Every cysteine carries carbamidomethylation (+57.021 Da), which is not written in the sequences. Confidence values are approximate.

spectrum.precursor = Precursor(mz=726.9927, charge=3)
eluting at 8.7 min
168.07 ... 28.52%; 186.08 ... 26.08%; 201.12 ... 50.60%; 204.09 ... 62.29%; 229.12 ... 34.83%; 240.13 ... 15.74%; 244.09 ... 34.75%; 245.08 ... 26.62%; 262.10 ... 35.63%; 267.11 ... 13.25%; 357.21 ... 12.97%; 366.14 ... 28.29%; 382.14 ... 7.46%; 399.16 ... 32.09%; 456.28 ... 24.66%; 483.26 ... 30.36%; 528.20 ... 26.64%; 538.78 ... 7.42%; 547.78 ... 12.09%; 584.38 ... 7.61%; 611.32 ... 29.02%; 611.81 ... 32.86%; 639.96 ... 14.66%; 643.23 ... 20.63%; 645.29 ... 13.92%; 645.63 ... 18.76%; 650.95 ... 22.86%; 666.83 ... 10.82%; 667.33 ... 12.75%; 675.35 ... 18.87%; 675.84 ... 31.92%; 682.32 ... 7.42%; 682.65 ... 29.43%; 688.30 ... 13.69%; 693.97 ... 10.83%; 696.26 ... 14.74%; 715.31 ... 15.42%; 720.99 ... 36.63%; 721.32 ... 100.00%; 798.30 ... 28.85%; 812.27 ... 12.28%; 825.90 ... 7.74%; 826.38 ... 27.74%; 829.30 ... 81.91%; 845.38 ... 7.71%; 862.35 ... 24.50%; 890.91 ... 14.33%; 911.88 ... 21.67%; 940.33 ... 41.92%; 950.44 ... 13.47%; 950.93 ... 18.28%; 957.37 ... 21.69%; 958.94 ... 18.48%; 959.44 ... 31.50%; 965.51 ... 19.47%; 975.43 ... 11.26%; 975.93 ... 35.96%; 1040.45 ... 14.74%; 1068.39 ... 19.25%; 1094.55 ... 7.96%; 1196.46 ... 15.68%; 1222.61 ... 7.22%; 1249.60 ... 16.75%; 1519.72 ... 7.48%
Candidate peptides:
1. VEKVKHEDQ[Deamidated]QQGEDEHQD (firm)
Molecular formula: C88H135N27O38; Share of listed intensity explained: 73%; From protein: Beta-casein (CSN2, P05814); Position in protein: 36-53; Protein's organism: Homo sapiens; Measured neutral mass: 2177.956 Da
Peak annotations: a2 at 201.12; b2 at 229.12; y2-H2O at 244.09; y2-NH3 at 245.08; y2 at 262.10; internal-HE at 267.11; b3 at 357.21; y3-NH3 at 382.14; y3 at 399.16; b4 at 456.28; b8^2 at 483.26; y4 at 528.20; b9-H2O^2 at 538.78; b9^2 at 547.78; b5 at 584.38; b10^2 at 611.81; y5 at 643.23; y16^3 at 650.95; b11-H2O^2 at 666.83; b11-NH3^2 at 667.33; b11^2 at 675.84; y17^3 at 693.97; p-H2O^3 at 720.99; p-NH3^3 at 721.32; y13^2 at 798.30; y7-NH3 at 812.27; b14^2 at 826.38; y7 at 829.30; y14^2 at 862.35; b15^2 at 890.91; y15^2 at 911.88; y8-NH3 at 940.33; b16-H2O^2 at 950.44; b16-NH3^2 at 950.93; y8 at 957.37; b16^2 at 959.44; b8 at 965.51; y16^2 at 975.93; y17^2 at 1040.45; y9-NH3 at 1068.39; b9 at 1094.55; y10-H2O at 1196.46; b10 at 1222.61; b13-NH3 at 1519.72

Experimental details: Sample origin: Homo sapiens. Sample details: material: breast milk. MS/MS fragmentation: HCD.